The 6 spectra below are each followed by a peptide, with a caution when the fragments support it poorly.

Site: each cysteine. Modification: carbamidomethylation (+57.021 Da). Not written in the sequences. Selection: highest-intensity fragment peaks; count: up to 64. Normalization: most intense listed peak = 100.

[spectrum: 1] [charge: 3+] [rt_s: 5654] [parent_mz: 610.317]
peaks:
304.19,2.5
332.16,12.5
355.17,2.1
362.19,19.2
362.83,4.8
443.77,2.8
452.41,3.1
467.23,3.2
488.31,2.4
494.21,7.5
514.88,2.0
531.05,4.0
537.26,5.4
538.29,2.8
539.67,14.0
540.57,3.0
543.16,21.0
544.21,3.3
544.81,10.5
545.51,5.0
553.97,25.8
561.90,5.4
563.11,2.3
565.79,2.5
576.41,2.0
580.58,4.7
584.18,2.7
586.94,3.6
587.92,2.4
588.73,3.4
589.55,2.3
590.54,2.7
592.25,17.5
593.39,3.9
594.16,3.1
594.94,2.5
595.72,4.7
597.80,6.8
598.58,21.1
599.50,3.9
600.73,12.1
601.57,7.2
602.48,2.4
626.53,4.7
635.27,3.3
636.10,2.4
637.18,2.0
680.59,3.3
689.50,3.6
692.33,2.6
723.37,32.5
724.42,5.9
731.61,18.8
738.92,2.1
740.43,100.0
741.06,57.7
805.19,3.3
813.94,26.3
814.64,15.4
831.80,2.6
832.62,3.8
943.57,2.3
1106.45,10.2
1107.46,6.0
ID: DSFPIFHVYPSSSLAR[+6.0201] [99%]
Theoretical neutral mass: 1827.9251 Da
Order not fixed by the main ion series: D1-S2, P4-I5, H7-V8, P10-S12, S13-R16
What each peak is:
740.43 → y13^2
723.37 → y7
813.94 → y14^2
553.97 → b9^2
543.16 → y14^3
362.19 → y7^2
731.61 → y13-H2O^2
332.16 → b3-H2O
544.81 → b9-H2O^2
1106.45 → b9
1107.46 → b9+i
724.42 → y7+i
561.90 → y10^2
635.27 → y11^2
452.41 → y4
443.77 → y8^2
943.57 → b8

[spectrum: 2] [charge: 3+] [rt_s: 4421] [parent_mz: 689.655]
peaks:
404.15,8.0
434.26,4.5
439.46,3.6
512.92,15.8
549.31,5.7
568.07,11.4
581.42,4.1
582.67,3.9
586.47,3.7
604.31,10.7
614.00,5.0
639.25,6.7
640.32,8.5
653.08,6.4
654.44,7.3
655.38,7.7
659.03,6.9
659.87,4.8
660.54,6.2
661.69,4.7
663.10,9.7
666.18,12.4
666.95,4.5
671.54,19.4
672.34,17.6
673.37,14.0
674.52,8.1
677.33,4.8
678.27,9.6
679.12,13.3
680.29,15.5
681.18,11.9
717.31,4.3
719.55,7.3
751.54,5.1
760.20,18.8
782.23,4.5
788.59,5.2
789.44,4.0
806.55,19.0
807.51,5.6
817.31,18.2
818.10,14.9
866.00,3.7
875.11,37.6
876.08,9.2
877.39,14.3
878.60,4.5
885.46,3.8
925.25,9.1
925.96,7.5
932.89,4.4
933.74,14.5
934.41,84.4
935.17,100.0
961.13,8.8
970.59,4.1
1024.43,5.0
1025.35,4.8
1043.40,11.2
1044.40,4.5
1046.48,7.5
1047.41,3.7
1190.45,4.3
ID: NM[+15.9949]ATGGIAAGAAATSSGLSGGMTP [40%]; or NMATGGIAAGAAATSSGLSGGM[+15.9949]TP [5%]
The site of the modification is ambiguous.
What each peak is for the first candidate:
806.55 → y9
760.20 → b18^2
925.96 → b22^2
549.31 → y6
807.51 → y9+i
434.26 → b4

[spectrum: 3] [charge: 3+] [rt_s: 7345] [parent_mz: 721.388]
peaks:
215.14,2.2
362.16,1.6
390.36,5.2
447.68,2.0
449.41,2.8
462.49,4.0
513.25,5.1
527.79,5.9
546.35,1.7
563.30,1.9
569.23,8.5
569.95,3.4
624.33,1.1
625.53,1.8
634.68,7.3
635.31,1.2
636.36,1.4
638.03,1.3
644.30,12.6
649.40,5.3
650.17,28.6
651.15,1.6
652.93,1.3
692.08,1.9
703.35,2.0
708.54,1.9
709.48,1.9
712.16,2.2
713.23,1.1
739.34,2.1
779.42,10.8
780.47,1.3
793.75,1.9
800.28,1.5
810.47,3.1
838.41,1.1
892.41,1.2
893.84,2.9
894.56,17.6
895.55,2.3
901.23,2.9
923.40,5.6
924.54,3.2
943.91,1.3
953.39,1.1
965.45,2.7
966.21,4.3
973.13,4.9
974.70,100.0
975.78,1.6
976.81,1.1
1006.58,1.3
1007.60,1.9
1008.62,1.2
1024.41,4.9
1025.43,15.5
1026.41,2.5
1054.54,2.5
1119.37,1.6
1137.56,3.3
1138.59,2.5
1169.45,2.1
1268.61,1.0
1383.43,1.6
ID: TIPITNVVDAIMDPLNSSQK[+6.0201] [90%]
Theoretical neutral mass: 2161.1396 Da
Order not fixed by the main ion series: T1-I2, P3-V7, V8-A10, P14-L15, N16-K20
What each peak is:
974.70 → y18^2
894.56 → y8
1025.43 → y9
779.42 → y7
569.23 → y5
390.36 → y7^2
1024.41 → b10
569.95 → y10^2
1137.56 → b11
965.45 → y18-H2O^2
1026.41 → y9+i
895.55 → y8+i
215.14 → b2
712.16 → y13^2
739.34 → b7
447.68 → y8^2
780.47 → y7+i
1268.61 → b12

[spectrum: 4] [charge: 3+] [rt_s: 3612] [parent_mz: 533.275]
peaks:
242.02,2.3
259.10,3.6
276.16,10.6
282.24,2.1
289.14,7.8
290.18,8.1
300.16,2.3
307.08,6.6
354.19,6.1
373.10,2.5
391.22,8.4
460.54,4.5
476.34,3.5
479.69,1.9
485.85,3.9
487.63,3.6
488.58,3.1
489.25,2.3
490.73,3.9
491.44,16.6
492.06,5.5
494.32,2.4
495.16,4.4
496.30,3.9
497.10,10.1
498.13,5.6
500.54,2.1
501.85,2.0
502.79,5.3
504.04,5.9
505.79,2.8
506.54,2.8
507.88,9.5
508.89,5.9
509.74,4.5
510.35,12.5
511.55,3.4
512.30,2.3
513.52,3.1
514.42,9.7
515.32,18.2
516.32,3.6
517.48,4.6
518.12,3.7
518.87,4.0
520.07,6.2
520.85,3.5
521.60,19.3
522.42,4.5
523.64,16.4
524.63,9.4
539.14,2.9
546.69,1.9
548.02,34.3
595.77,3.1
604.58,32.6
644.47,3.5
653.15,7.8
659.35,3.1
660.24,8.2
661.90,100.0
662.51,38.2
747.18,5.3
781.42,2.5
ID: DCDIITVHSLHGPK[+6.0201] [99%]
Theoretical neutral mass: 1596.8026 Da
Order not fixed by the main ion series: D1-C2, T6-V7, L10-K14
What each peak is:
661.90 → y12^2
548.02 → y10^2
604.58 → y11^2
521.60 → b9^2
491.44 → y9^2
276.16 → b2
391.22 → y7^2 or b3
290.18 → y3-NH3
644.47 → y6
781.42 → y7

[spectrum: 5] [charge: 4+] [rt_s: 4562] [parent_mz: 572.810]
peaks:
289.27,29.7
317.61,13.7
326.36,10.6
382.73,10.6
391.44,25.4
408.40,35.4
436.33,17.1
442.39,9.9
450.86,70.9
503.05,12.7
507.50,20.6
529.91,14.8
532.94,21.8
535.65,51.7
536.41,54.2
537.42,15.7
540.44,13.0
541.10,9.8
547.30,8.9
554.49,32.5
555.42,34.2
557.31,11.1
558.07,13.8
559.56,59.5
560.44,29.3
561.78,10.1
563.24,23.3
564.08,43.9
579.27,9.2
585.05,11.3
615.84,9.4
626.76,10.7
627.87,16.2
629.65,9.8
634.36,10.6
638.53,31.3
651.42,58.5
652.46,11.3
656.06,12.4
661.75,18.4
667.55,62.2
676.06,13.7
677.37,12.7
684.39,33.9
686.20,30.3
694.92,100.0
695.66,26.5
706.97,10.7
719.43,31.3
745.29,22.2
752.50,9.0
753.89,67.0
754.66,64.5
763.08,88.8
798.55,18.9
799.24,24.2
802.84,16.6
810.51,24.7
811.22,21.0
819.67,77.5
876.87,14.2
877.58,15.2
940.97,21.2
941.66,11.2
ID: NR[+6.0201]PSDNPLITHVSSIDQLNR[+6.0201] [99%]
Theoretical neutral mass: 2287.2072 Da
Order not fixed by the main ion series: N1-L8, H11-V12, L18-R20
What each peak is:
694.92 → y12^2
763.08 → b14^2
819.67 → b15^2
450.86 → b8^2
651.42 → y5
536.41 → y4
408.40 → y3
638.53 → y11^2
719.43 → b13^2
940.97 → b17^2
507.50 → b9^2
537.42 → y4+i
558.07 → b10^2
676.06 → b12^2
652.46 → y5+i
326.36 → y5^2
634.36 → y5-NH3

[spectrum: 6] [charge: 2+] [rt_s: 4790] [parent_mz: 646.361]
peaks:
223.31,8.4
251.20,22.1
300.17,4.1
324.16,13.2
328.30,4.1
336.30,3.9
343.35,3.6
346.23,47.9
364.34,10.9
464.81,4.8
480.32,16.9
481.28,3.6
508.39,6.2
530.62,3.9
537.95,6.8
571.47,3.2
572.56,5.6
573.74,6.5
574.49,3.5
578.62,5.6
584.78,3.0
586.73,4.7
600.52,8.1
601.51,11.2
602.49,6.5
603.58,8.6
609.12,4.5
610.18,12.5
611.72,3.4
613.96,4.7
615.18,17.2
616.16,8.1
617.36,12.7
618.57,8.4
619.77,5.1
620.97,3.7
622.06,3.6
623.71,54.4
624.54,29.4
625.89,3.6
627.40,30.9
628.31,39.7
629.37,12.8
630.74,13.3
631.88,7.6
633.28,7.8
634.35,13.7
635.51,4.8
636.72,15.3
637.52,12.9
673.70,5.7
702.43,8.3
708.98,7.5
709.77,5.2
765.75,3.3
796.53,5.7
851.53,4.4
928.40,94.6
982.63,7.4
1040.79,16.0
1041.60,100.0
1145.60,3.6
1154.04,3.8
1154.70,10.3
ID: HIIPESLWYK[+6.0201] [98%]
Theoretical neutral mass: 1290.7068 Da
Order not fixed by the main ion series: P4-E5, S6-K10
What each peak is:
1041.60 → y8
928.40 → y7
346.23 → b3-H2O
251.20 → b2
364.34 → b3
1154.70 → y9
223.31 → a2
702.43 → y5
464.81 → y7^2
336.30 → a3

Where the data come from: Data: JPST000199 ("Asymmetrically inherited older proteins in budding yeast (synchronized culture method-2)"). Taxonomy: Saccharomyces cerevisiae. The study seeks yeast proteins whose older copies are preferentially retained by mother cells at division, which may contribute to replicative aging. Virgin G1 cells were grown through one synchronized cycle while newly synthesized proteins were labelled with stable-isotope amino acids; mother and daughter cells were then separated and their proteomes analysed in three datasets, each fractionated. Virgin G1 cells cell-surface biotinylated, one synchronized cycle with stable-isotope amino acid labelling of new proteins; mothers and daughters separated; proteins fractionated (24 fractions) and analysed by LC-MS/MS on LTQ Orbitrap. The proteins underwent trypsin digestion. Measured on LTQ Orbitrap. Fragment masses are of low resolution, good to about 0.5 m/z.